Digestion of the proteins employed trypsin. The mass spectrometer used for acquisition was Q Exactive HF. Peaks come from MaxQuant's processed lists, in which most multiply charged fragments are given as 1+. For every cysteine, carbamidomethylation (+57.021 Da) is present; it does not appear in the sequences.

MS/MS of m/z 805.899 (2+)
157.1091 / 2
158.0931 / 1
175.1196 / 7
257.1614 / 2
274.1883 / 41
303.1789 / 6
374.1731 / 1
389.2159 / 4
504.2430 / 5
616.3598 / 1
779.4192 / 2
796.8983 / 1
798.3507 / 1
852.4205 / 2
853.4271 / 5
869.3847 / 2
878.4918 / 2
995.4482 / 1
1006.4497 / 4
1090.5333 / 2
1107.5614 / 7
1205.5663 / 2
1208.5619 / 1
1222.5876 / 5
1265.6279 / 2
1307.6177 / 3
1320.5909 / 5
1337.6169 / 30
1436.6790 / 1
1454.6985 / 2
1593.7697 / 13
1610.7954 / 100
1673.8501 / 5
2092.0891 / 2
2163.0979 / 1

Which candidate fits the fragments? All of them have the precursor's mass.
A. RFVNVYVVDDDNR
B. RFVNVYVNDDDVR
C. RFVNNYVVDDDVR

B. Matches (b and y ions) = 9 for A, 15 for B and 11 for C.

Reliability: 99%
Fragment matches: parent+ = 1610.7954 | y2+ = 274.1883 | b11+ = 1337.6169 | y1+ = 175.1196 | b9+ = 1107.5614 | b10+ = 1222.5876 | b11-NH3+ = 1320.5909 | y4+ = 504.2430 | y3+ = 389.2159 | y11+ = 1307.6177 | y12+ = 1454.6985 | b10-NH3+ = 1205.5663 | y2-NH3+ = 257.1614 | b9-NH3+ = 1090.5333 | b6+ = 779.4192 | b7+ = 878.4918 | y1-H2O+ = 157.1091 | y8+ = 995.4482 | b12+ = 1436.6790 | b5+ = 616.3598 | parent-H2O++ = 796.8983 | y10+ = 1208.5619 | y1-NH3+ = 158.0931